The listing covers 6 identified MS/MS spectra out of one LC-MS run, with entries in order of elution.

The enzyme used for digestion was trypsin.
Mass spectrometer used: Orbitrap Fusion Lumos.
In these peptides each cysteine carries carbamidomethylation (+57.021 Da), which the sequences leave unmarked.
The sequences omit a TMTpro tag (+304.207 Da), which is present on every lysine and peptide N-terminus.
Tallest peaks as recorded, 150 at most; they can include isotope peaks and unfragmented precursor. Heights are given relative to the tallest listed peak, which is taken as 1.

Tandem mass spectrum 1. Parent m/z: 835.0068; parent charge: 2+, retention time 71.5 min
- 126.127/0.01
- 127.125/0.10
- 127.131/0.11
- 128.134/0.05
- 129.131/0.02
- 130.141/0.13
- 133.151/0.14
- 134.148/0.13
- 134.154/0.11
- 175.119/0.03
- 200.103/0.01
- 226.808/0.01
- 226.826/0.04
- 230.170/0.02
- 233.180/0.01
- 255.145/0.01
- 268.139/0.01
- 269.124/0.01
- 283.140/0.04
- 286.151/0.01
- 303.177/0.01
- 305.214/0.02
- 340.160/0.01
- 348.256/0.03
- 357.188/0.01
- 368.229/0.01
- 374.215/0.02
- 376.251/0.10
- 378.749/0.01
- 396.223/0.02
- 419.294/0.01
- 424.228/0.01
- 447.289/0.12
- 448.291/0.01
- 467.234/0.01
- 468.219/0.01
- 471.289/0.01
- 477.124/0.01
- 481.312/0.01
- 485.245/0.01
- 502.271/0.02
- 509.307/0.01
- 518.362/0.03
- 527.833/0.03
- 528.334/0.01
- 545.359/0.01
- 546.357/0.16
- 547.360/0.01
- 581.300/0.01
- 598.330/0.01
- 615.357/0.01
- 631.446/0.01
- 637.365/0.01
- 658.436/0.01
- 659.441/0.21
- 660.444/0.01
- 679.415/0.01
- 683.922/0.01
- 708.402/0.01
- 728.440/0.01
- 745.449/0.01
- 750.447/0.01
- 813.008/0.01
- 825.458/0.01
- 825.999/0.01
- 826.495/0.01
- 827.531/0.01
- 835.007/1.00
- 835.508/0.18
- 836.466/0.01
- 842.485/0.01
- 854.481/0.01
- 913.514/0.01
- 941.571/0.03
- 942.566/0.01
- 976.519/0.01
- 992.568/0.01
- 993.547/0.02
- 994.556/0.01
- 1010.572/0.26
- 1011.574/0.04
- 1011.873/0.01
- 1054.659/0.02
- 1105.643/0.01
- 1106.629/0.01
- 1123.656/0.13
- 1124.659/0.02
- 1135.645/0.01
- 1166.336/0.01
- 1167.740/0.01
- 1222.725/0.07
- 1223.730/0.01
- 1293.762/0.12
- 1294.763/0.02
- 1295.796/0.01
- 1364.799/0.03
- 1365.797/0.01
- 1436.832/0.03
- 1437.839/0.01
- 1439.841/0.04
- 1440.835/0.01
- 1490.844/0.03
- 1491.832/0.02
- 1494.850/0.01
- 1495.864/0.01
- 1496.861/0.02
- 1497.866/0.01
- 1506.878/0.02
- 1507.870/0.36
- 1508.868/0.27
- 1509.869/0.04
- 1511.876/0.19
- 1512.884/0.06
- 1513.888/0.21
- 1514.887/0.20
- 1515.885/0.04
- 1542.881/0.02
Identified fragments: 175.119 y1, 303.177 y2, 374.215 y3, 502.271 y4, 615.357 y5, 728.440 y6, 842.485 y7, 913.514 y8, 1010.572 y9, 1123.656 y10, 1222.725 y11, 1293.762 y12, 376.251 b1, 447.289 b2, 546.357 b3, 659.441 b4, 827.531 b6, 941.571 b7, 1054.659 b8, 1167.740 b9, 1295.796 b10, 286.151 y2-NH3, 357.188 y3-NH3, 485.245 y4-NH3, 598.330 y5-NH3, 825.458 y7-NH3, 993.547 y9-NH3, 1106.629 y10-NH3, 348.256 a1, 419.294 a2, 518.362 a3, 631.446 a4, 825.999 prec-H2O²⁺, 826.495 prec-NH3²⁺, 835.007 prec²⁺, 200.103 int(QA), 283.140 int(PAN), 396.223 int(LPAN), 509.307 int(PANLI), 637.365 int(PANLIQ), 305.214 cleaved tag, 126.127 tag reporter, 127.125 tag reporter, 127.131 tag reporter, 128.134 tag reporter, 129.131 tag reporter, 130.141 tag reporter, 133.151 tag reporter, 134.148 tag reporter, 134.154 tag reporter, 448.291 b2 iso1, 547.360 b3 iso1, 660.444 b4 iso1, 835.508 prec²⁺ iso1, 942.566 b7 iso1, 994.556 y9-NH3 iso1, 1011.574 y9 iso1, 1124.659 y10 iso1, 1223.730 y11 iso1, 1294.763 y12 iso1
Candidate peptides:
1. AAVLPANLIQAQR, 0.99

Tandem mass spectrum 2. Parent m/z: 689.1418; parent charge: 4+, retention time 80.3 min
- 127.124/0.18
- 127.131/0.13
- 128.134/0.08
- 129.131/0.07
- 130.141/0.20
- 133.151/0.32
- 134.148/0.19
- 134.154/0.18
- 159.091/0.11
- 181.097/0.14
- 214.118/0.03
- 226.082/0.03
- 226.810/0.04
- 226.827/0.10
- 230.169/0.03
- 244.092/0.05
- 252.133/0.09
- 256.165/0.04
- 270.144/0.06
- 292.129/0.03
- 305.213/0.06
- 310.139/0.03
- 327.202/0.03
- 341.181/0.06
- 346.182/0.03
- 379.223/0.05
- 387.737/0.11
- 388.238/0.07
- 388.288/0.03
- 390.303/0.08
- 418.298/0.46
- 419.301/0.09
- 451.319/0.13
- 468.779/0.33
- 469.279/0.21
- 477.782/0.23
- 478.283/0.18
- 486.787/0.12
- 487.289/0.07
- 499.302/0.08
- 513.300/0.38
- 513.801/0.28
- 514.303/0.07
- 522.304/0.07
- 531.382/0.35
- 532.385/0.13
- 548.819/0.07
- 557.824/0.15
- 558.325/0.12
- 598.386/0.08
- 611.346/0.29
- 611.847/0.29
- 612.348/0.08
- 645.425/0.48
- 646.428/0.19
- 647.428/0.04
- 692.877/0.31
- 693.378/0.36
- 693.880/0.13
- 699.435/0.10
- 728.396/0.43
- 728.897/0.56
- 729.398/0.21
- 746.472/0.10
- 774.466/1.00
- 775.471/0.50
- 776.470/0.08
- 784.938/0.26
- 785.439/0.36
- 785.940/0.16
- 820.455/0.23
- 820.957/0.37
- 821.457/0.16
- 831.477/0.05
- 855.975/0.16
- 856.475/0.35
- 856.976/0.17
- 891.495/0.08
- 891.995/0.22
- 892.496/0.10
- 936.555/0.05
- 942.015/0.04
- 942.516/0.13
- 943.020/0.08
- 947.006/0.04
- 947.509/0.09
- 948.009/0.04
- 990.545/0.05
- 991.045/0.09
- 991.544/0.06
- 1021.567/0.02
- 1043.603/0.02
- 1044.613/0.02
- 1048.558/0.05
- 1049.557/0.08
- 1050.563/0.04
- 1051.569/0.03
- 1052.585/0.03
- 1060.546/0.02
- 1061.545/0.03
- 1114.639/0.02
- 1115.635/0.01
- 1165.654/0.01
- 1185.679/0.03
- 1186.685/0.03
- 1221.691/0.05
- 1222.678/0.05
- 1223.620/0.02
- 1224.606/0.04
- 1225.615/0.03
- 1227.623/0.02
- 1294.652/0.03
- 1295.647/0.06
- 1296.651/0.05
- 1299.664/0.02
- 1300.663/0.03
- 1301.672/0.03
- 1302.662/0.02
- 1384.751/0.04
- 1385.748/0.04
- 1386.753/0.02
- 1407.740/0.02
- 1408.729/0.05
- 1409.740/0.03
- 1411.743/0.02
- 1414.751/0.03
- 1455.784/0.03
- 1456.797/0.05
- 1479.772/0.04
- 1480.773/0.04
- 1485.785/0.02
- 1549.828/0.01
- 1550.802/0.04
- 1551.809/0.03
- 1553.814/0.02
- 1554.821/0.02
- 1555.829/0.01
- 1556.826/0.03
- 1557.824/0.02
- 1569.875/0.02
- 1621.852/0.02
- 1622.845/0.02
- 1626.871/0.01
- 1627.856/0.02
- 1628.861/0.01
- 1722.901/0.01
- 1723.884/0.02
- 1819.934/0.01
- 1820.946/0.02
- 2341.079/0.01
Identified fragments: 346.182 y3, 936.555 y6, 468.779 y6²⁺, 1221.691 y9, 611.346 y9²⁺, 1384.751 y10, 692.877 y10²⁺, 1455.784 y11, 728.396 y11²⁺, 784.938 y12²⁺, 820.455 y13²⁺, 855.975 y14²⁺, 891.495 y15²⁺, 942.015 y16²⁺, 990.545 y17²⁺, 418.298 b1, 531.382 b2, 645.425 b3, 774.466 b4, 1043.603 b7, 1114.639 b8, 1185.679 b9, 390.303 a1, 746.472 a4, 214.118 int(AAA), 226.082 int(NE-H2O), 244.092 int(NE), 252.133 int(PTA-H2O), 256.165 int(AAL), 270.144 int(PTA), 292.129 int(AYG), 327.202 int(AAAL), 341.181 int(PTAA), 305.213 cleaved tag, 127.124 tag reporter, 127.131 tag reporter, 128.134 tag reporter, 129.131 tag reporter, 130.141 tag reporter, 133.151 tag reporter, 134.148 tag reporter, 134.154 tag reporter, 419.301 b1 iso1, 469.279 y6²⁺ iso1, 532.385 b2 iso1, 611.847 y9²⁺ iso1, 612.348 y9²⁺ iso2, 646.428 b3 iso1, 647.428 b3 iso2, 693.378 y10²⁺ iso1, 693.880 y10²⁺ iso2, 728.897 y11²⁺ iso1, 729.398 y11²⁺ iso2, 775.471 b4 iso1, 776.470 b4 iso2, 785.439 y12²⁺ iso1, 785.940 y12²⁺ iso2, 820.957 y13²⁺ iso1, 821.457 y13²⁺ iso2, 991.045 y17²⁺ iso1, 991.544 y17²⁺ iso2, 1044.613 b7 iso1, 1115.635 b8 iso1, 1186.685 b9 iso1, 1385.748 y10 iso1, 1386.753 y10 iso2, 1456.797 y11 iso1
Candidate peptides:
1. IINEPTAAALAYGLDKGTGNR, 0.99

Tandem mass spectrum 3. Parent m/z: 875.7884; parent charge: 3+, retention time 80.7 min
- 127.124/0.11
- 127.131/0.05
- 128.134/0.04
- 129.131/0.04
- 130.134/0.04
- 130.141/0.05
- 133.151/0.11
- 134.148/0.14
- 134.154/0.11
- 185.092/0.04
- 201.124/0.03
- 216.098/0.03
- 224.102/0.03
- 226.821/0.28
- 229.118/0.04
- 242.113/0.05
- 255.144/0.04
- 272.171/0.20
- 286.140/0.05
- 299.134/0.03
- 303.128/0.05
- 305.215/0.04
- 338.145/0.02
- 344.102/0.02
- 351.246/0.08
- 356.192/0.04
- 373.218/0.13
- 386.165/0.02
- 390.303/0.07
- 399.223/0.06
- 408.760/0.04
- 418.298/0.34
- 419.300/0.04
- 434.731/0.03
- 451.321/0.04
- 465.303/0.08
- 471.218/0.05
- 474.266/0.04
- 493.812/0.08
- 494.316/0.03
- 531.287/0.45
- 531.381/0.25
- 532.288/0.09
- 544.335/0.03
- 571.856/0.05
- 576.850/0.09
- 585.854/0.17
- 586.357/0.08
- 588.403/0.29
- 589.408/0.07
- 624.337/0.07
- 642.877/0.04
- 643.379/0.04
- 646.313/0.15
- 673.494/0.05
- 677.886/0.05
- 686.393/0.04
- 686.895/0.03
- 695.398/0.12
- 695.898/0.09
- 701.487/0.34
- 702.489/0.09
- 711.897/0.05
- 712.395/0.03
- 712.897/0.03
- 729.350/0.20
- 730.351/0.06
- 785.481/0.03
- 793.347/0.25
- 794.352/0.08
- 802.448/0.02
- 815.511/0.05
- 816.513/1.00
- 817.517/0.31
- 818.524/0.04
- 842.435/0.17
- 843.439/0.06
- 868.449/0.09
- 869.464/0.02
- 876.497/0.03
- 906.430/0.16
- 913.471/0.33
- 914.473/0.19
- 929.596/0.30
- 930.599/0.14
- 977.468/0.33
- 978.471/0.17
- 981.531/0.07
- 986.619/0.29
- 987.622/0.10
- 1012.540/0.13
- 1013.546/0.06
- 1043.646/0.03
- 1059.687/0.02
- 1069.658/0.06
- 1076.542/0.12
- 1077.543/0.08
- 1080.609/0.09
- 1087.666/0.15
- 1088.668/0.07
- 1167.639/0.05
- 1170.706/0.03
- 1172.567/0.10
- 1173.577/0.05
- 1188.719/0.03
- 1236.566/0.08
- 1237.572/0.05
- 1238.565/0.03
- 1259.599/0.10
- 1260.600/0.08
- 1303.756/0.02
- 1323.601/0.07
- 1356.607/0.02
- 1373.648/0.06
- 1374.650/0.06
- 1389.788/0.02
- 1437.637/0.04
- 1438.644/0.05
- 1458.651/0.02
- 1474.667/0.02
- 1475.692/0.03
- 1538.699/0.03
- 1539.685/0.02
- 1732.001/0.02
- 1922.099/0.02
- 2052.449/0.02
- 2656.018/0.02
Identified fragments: 272.171 y2, 373.218 y3, 474.266 y4, 531.287 y5, 646.313 y6, 793.347 y7, 906.430 y8, 977.468 y9, 1076.542 y10, 1236.566 y11, 1323.601 y12, 1437.637 y13, 1538.699 y14, 418.298 b1, 531.381 b2, 588.403 b3, 701.487 b4, 816.513 b5, 929.596 b6, 986.619 b7, 1087.666 b8, 1188.719 b9, 1389.788 b11, 255.144 y2-NH3, 356.192 y3-NH3, 729.350 y7-CH4SO, 842.435 y8-CH4SO, 913.471 y9-CH4SO, 1012.540 y10-CH4SO, 1172.567 y11-CH4SO, 1259.599 y12-CH4SO, 1373.648 y13-CH4SO, 1069.658 b8-H2O, 1170.706 b9-H2O, 390.303 a1, 673.494 a4, 201.124 int(ID-CO), 216.098 int(TN), 229.118 int(ID), 286.140 int(GID), 303.128 int(TNS), 399.223 int(IGID), 305.215 cleaved tag, 127.124 tag reporter, 127.131 tag reporter, 128.134 tag reporter, 129.131 tag reporter, 130.134 tag reporter, 130.141 tag reporter, 133.151 tag reporter, 134.148 tag reporter, 134.154 tag reporter, 419.300 b1 iso1, 532.288 y5 iso1, 589.408 b3 iso1, 702.489 b4 iso1, 730.351 y7-CH4SO iso1, 794.352 y7 iso1, 817.517 b5 iso1, 818.524 b5 iso2, 843.439 y8-CH4SO iso1, 914.473 y9-CH4SO iso1, 930.599 b6 iso1, 978.471 y9 iso1, 987.622 b7 iso1, 1013.546 y10-CH4SO iso1, 1077.543 y10 iso1, 1088.668 b8 iso1, 1173.577 y11-CH4SO iso1, 1237.572 y11 iso1, 1238.565 y11 iso2, 1260.600 y12-CH4SO iso1, 1374.650 y13-CH4SO iso1, 1438.644 y13 iso1
Candidate peptides:
1. IIGIDLGTTNSCVAIM[Oxidation]DGTTPR, 0.99

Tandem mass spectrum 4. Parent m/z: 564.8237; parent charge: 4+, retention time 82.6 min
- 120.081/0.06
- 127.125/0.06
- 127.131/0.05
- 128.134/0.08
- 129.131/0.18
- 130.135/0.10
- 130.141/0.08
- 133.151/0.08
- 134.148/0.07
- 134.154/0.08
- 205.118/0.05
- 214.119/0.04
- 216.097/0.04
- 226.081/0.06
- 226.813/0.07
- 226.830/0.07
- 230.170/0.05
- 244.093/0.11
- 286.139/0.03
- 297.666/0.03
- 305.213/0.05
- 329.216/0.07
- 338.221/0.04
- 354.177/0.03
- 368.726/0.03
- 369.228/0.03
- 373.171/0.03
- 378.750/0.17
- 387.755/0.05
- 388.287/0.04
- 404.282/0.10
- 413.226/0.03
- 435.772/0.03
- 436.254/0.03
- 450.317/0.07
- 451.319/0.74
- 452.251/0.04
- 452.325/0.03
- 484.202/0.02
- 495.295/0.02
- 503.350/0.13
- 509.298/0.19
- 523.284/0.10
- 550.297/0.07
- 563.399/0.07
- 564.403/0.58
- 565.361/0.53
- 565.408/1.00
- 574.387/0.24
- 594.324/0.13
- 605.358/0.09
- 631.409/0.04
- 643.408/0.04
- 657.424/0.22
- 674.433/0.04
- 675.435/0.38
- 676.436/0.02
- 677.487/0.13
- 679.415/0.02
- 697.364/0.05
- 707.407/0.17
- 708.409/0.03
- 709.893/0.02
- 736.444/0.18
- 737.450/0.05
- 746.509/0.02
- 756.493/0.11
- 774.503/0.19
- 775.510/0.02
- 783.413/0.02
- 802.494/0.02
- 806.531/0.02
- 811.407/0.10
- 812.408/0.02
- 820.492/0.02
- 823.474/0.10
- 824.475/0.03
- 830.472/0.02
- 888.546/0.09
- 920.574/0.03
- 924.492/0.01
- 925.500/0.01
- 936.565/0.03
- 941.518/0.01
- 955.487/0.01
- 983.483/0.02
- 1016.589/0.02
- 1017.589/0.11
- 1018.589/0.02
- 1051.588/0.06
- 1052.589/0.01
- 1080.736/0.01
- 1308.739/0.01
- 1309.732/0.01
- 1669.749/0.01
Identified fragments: 413.226 y3, 736.444 y6, 368.726 y6²⁺, 823.474 y7, 936.565 y8, 1051.588 y9, 1308.739 y12, 452.251 b1, 523.284 b2, 594.324 b3, 707.407 b4, 820.492 b5, 709.893 y13-H2O²⁺, 643.408 b4-CH4SO, 756.493 b5-CH4SO, 495.295 a2, 679.415 a4, 305.213 cleaved tag, 127.125 tag reporter, 127.131 tag reporter, 128.134 tag reporter, 129.131 tag reporter, 130.135 tag reporter, 130.141 tag reporter, 133.151 tag reporter, 134.148 tag reporter, 134.154 tag reporter, 369.228 y6²⁺ iso1, 708.409 b4 iso1, 737.450 y6 iso1, 824.475 y7 iso1, 1052.589 y9 iso1, 1309.732 y12 iso1
Candidate peptides:
1. M[Oxidation]AALIQSGLDLSPIITHR, 0.99

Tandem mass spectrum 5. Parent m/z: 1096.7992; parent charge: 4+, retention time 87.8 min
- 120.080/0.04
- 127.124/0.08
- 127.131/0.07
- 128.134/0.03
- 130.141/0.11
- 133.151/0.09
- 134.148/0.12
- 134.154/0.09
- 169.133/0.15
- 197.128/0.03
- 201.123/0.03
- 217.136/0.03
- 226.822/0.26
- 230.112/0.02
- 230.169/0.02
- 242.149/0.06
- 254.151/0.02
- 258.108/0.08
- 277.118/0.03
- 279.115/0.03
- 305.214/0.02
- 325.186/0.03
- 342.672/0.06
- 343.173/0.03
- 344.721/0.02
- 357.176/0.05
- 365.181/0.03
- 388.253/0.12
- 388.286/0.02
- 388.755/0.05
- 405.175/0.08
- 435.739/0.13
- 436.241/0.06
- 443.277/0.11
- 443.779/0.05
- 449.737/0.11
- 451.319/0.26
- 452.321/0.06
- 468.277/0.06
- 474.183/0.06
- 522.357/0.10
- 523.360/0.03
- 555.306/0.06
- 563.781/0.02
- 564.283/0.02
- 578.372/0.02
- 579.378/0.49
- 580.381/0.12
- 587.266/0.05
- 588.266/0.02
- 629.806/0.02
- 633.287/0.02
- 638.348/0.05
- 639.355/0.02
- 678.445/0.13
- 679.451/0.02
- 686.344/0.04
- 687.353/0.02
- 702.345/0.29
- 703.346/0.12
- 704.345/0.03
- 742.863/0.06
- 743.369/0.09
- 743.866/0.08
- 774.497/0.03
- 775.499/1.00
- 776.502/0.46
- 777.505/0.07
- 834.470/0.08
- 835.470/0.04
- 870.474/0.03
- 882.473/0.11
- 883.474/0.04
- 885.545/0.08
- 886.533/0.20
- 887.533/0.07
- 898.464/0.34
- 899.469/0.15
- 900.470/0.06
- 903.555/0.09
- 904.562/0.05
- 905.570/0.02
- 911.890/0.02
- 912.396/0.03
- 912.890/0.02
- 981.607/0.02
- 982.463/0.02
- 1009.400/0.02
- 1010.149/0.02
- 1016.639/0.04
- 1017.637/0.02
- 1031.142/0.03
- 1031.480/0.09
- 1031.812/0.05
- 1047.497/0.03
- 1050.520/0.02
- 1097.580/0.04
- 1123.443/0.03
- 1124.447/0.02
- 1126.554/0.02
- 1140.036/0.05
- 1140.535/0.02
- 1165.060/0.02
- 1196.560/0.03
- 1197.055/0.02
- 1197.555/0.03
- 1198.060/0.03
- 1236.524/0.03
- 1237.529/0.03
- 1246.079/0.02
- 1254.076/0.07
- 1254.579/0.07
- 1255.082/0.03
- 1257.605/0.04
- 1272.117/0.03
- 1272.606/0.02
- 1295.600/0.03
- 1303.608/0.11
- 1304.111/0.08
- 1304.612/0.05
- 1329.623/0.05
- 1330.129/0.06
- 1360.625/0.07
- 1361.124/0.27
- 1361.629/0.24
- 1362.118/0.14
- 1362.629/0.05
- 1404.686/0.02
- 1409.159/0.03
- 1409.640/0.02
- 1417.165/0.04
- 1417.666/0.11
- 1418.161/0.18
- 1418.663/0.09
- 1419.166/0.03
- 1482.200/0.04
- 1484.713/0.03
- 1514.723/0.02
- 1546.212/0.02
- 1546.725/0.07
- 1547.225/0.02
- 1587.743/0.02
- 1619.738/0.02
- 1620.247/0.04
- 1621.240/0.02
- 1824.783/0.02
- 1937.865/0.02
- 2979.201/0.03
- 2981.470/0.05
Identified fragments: 451.319 y1, 522.357 y2, 579.378 y3, 678.445 y4, 775.499 y5, 388.253 y5²⁺, 903.555 y6, 1016.639 y7, 468.277 b1, 555.306 b2, 702.345 b3, 898.464 b5, 1126.554 b7, 1257.605 b8, 1484.713 b10, 1196.560 b19²⁺, 1360.625 b22²⁺, 1417.165 b23²⁺, 886.533 y6-NH3, 638.348 b3-CH4SO, 834.470 b5-CH4SO, 870.474 a5, 169.133 int(PV-CO), 197.128 int(PV), 230.112 int(QE-CO), 242.149 int(IQ), 254.151 int(PVG), 258.108 int(QE), 277.118 int(EF), 279.115 int(FM), 325.186 int(QPV), 357.176 int(DIQ), 405.175 int(QEF), 474.183 int(PMMN), 587.266 int(PMMNI), 120.080 F immonium, 305.214 cleaved tag, 127.124 tag reporter, 127.131 tag reporter, 128.134 tag reporter, 130.141 tag reporter, 133.151 tag reporter, 134.148 tag reporter, 134.154 tag reporter, 388.755 y5²⁺ iso1, 452.321 y1 iso1, 523.360 y2 iso1, 580.381 y3 iso1, 588.266 int(PMMNI) iso1, 639.355 b3-CH4SO iso1, 679.451 y4 iso1, 703.346 b3 iso1, 704.345 b3 iso2, 776.502 y5 iso1, 777.505 y5 iso2, 835.470 b5-CH4SO iso1, 887.533 y6-NH3 iso1, 899.469 b5 iso1, 900.470 b5 iso2, 904.562 y6 iso1, 905.570 y6 iso2, 1017.637 y7 iso1, 1197.055 b19²⁺ iso1, 1197.555 b19²⁺ iso2, 1198.060 b19²⁺ iso3, 1417.666 b23²⁺ iso1, 1418.161 b23²⁺ iso2, 1418.663 b23²⁺ iso3
Candidate peptides:
1. YSM[Oxidation]PVPMMNIINGGEHADNNVDIQEFMIQPVGAK, 0.98

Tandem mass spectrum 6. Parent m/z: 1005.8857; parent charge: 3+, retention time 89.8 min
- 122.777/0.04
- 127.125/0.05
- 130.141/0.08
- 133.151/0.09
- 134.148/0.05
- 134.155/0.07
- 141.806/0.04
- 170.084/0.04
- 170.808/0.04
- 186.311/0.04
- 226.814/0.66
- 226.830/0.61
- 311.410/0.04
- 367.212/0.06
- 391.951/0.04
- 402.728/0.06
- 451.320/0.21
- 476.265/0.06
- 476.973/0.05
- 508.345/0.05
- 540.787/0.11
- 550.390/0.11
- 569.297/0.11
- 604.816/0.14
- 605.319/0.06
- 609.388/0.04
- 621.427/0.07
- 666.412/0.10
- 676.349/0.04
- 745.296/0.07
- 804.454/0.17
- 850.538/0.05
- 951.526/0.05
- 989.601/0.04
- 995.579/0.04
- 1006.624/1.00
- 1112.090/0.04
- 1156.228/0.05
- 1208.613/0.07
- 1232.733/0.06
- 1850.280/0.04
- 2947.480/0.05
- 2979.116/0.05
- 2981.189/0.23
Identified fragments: 451.320 y1, 508.345 y2, 609.388 y3, 666.412 y4, 850.538 y6, 1232.733 y9, 804.454 b6, 951.526 b7, 1208.613 b10, 127.125 tag reporter, 130.141 tag reporter, 133.151 tag reporter, 134.148 tag reporter, 134.155 tag reporter
Candidate peptides:
1. TQGAAAFEGAVIAYEPVWAIGTGK, 0.90